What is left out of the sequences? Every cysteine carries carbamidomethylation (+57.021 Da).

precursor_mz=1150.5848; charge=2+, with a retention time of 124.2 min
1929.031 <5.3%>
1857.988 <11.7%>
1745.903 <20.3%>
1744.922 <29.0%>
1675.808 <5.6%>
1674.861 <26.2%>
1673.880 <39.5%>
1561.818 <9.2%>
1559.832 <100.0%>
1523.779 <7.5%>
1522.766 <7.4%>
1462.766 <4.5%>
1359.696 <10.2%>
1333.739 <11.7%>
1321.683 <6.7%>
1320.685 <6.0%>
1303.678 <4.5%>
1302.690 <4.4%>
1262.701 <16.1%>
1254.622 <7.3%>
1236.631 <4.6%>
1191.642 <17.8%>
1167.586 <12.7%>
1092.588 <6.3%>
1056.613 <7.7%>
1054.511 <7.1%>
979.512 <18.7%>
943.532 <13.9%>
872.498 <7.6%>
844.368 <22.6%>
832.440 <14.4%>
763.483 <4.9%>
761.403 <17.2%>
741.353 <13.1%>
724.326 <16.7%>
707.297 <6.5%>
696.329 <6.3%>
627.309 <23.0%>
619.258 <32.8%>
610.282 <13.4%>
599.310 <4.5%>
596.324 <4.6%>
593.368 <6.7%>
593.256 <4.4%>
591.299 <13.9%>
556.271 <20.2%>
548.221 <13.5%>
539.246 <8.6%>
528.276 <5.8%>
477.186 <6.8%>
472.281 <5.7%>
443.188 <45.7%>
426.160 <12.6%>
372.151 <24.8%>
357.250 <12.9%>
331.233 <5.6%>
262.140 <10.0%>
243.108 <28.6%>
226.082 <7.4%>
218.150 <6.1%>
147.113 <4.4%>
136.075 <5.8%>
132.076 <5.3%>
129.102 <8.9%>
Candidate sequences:
* NQEALANPEALGLFAGLSELKD, probable
Modifications: none
Error: -6.3 ppm
Cleavages seen: 15 of 21
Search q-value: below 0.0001
Explained peaks: 226.082 -> b2-NH3 | 243.108 -> b2 | 262.140 -> y2 | 372.151 -> b3 | 426.160 -> b4-NH3 | 443.188 -> b4 | 528.276 -> a5 | 539.246 -> b5-NH3 | 556.271 -> b5 | 591.299 -> y5 | 610.282 -> b6-NH3 | 627.309 -> b6 | 724.326 -> b7-NH3 | 741.353 -> b7 | 761.403 -> y7 | 832.440 -> y8 | 979.512 -> y9 | 1092.588 -> y10 | 1262.701 -> y12 | 1303.678 -> b13-H2O | 1321.683 -> b13 | 1333.739 -> y13 | 1462.766 -> y14 | 1522.766 -> b15-NH3 | 1523.779 -> b15-NH3 isotope | 1559.832 -> y15 | 1673.880 -> y16 | 1744.922 -> y17 | 1857.988 -> y18 | 1929.031 -> y19
Probably co-isolated: VLDKNEDNFGYNAQTSEYGDMIAMGIVDPLK/3 at m/z 1149.87, with 147.113 -> y1 | 357.250 -> y3 | 943.532 -> y9 | 1056.613 -> y10 | 1359.696 -> y13

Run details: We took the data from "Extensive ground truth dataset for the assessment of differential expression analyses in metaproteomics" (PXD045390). The digest was prepared with trypsin. Data were collected with HCD fragmentation on Orbitrap Exploris 480.